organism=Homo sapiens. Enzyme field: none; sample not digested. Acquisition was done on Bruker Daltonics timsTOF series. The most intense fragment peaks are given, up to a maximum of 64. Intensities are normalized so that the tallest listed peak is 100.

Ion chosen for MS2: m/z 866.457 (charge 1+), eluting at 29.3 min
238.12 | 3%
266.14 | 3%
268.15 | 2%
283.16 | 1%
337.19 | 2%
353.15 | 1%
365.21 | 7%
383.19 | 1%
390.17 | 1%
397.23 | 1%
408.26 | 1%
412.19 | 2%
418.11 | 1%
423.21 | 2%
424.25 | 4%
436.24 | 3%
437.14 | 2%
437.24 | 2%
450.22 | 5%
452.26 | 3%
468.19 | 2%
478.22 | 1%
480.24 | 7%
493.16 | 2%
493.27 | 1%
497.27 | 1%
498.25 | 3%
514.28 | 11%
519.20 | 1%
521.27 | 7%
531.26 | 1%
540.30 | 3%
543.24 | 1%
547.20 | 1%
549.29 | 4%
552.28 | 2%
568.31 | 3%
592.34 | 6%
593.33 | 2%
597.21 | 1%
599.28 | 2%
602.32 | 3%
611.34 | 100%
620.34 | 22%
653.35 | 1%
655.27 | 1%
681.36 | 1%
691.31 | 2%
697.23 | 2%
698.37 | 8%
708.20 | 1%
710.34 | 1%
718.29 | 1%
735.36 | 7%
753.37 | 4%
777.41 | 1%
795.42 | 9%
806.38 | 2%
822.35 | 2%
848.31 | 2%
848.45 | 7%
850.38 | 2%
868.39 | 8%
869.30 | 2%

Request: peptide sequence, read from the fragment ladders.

The uncharged mass of the precursor at m/z 866.457 (1+) is 865.450 Da.

y series, C-terminal end first, starting from the mass of water plus a proton (19.018):
y? 514.28: +495.26 = unidentified residues
y? 611.34: +97.06 = P
y? 698.37: +87.03 = S
y? 795.42: +97.05 = P
Remaining mass between the last y ion and MH+: 71.04 = A

Beginning at a proton (1.007), read the b ions from the N-terminus:
b? 450.22: +449.21 = unidentified residues
b? 521.27: +71.05 = A
b? 620.34: +99.07 = V
b? 735.36: +115.02 = D
Whole peptide (MH+, less water) minus the last b ion: 113.09 = L/I

b 450.22 plus y 514.28 differs from the neutral mass plus two protons by 97.04 = P

The peptide APSPPAVDL is the match, with a theoretical mass of 865.455 Da. The steps do not tell L from I, so the letters chosen there are not shown by the ladders.

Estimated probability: 99%
Explained peaks: 514.28: y5, 611.34: y6 +P, 698.37: y7 +S, 795.42: y8 +P, 450.22: b5, 521.27: b6 +A, 620.34: b7 +V, 735.36: b8 +D, 593.33: y6-H2O, 777.41: y8-H2O, 602.32: b7-H2O, 493.27: a6, 592.34: a7, 848.45: prec-H2O, 365.21: PPAV internal, 383.19: PAVD internal, 480.24: PPAVD internal, 549.29: PSPPAV internal